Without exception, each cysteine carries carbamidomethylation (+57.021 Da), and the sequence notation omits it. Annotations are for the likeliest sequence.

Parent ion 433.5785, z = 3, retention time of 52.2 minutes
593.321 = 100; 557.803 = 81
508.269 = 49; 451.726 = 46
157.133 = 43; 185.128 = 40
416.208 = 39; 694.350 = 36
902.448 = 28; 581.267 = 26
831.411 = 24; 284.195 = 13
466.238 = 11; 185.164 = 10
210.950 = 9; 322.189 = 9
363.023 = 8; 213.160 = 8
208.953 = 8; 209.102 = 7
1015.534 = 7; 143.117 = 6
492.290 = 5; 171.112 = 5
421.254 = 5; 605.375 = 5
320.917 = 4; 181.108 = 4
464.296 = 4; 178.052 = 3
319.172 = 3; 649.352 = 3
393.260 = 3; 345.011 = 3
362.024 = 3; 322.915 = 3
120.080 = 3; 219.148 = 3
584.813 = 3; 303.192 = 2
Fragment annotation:
m/z 319.17: y3 +SGR
m/z 466.24: y4 +F
m/z 581.27: y5 +D
m/z 694.35: y6 +I
m/z 831.41: y7 +H
m/z 416.21: y7^2
m/z 902.45: y8 +A
m/z 451.73: y8^2
m/z 1015.53: y9 +I
m/z 508.27: y9^2
m/z 557.80: y10^2 +V
m/z 593.32: y11^2 +A
m/z 185.13: b2 +IA
m/z 284.20: b3 +V
m/z 605.38: b6 +IAH
m/z 303.19: b6^2
m/z 584.81: y11-17^2
m/z 157.13: a2
m/z 143.12: internal AV-28
m/z 171.11: internal AV
m/z 181.11: internal AH-28
m/z 185.16: internal VI-28
m/z 209.10: internal AH
m/z 213.16: internal VI
m/z 322.19: internal IAH
m/z 421.25: internal VIAH
m/z 120.08: imm. F
Leading candidate: IAVIAHIDFSGR, probability 99%
Formula: C59H95N17O16 | Error: -0.5 ppm | Intensity explained: 91% | Protein's organism: Schizosaccharomyces pombe

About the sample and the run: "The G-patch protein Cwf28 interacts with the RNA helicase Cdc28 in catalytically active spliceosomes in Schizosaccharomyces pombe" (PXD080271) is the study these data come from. Sample organism: Schizosaccharomyces pombe. Recorded for this sample: strain: h- cwf28-TAP::KanMX4; genotype: Cwf28 C-terminally TAP-tagged; material: tandem affinity purification eluate from cells; treatment: bait: Cwf28-TAP; medium: YE + 5S, 32 °C; extract: tandem affinity purification, tryptic digest. enzyme=trypsin. The spectra come from LTQ Orbitrap Elite, and fragmentation was by HCD.